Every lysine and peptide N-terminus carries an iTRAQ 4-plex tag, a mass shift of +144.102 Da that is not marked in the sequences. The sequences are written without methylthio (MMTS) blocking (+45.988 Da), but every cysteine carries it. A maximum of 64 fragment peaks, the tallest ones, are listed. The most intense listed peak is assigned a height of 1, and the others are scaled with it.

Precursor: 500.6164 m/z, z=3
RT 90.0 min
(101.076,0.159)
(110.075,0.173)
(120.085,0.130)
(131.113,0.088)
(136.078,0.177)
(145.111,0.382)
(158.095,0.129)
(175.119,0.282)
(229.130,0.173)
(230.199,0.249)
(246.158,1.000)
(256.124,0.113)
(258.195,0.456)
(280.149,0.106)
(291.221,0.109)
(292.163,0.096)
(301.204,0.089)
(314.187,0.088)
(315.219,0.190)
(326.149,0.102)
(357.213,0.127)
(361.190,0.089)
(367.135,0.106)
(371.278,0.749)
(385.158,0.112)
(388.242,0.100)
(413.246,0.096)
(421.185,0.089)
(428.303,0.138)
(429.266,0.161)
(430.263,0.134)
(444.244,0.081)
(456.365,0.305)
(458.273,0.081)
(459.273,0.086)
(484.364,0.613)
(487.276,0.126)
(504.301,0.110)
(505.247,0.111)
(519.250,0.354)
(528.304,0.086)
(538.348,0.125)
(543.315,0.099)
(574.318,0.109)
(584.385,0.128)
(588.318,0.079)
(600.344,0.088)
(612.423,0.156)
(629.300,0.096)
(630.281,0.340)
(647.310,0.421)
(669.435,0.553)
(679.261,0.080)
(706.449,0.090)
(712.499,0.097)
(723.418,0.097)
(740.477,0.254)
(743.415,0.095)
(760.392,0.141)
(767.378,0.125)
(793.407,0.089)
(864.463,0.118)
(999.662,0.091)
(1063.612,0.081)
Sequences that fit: {"ILLQGALQGTDAR": 0.99}
PTMs: only the fixed ones
Monoisotopic mass: 1498.8589 Da
Error: -21.0 ppm
Matched intensity: 58%
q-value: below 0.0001
Protein: Poly(A) polymerase I (pcnB, B7JBN1)
Organism: Acidithiobacillus ferrooxidans
Observed mass: 1498.827 Da
Order taken from the database: G9-T10
Peak labels:
mz,ion
145.111,whole tag
158.095,y1-NH3+
175.119,y1+
229.130,y2-NH3+
230.199,a1+
246.158,y2+
258.195,b1+
361.190,y3+
371.278,b2+
456.365,a3+
484.364,b3+
519.250,y5+
612.423,b4+
629.300,y6-H2O+
630.281,y6-NH3+
647.310,y6+
669.435,b5+
740.477,b6+
760.392,y7+

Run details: Derived from Acidithiobacillus ferrooxidans ATCC 53993. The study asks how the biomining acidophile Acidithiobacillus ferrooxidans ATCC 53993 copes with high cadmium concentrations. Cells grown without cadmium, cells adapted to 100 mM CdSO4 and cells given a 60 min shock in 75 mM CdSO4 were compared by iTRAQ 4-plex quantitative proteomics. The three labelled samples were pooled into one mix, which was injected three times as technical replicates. Sample details: strain: ATCC 53993; material: cells; itraq mix: control (114), adapted to 100 mM CdSO4 (115), 60 min shock in 75 mM CdSO4 (116). Digested with trypsin. Mass spectrometer used: TripleTOF 5600.